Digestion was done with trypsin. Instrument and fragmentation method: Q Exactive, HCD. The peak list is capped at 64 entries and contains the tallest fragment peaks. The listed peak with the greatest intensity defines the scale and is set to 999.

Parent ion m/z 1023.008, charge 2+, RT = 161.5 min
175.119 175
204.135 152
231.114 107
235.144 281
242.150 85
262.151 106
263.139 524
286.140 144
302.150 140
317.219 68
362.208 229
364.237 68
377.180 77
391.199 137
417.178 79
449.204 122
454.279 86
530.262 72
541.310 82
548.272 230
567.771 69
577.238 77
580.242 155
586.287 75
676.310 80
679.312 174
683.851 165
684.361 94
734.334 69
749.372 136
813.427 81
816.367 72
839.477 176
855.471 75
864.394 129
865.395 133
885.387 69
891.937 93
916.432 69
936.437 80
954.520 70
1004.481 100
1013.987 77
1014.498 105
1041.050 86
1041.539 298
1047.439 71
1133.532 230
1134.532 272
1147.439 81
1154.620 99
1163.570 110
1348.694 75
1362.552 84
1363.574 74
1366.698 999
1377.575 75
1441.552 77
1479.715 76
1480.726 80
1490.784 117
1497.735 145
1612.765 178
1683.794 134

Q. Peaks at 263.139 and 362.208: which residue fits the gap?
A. Peak-to-peak difference 99.069; matches valine (V), residue mass 99.068.

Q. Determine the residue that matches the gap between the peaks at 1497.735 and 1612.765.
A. The match is aspartate (D): gap 115.030, residue mass 115.027.

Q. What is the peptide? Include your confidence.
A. VYVADMPDLSDGQLSHIGK [0.99]

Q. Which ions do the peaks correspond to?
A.
1366.698 → y13
263.139 → b2
1041.539 → y10
235.144 → a2
548.272 → b5
362.208 → b3
1612.765 → y15
839.477 → y8
679.312 → b6
683.851 → y13^2
204.135 → y2
1497.735 → y14
286.140 → internal VAD
749.372 → y14^2
1683.794 → y16
449.204 → internal YVAD
1014.498 → precursor-NH3^2
1004.481 → b9
1154.620 → y11
891.937 → y17^2
454.279 → y4
242.150 → internal QL
541.310 → y5
1480.726 → y14-H2O iso1
417.178 → internal VADM
1479.715 → y14-H2O
1348.694 → y13-H2O
530.262 → b5-H2O
317.219 → y3

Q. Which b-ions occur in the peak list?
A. b2, b3, b5, b6 and b9.

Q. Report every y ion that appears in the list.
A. y2, y3, y4, y5, y8, y10, y11, y13, y14, y15, y16 and y17.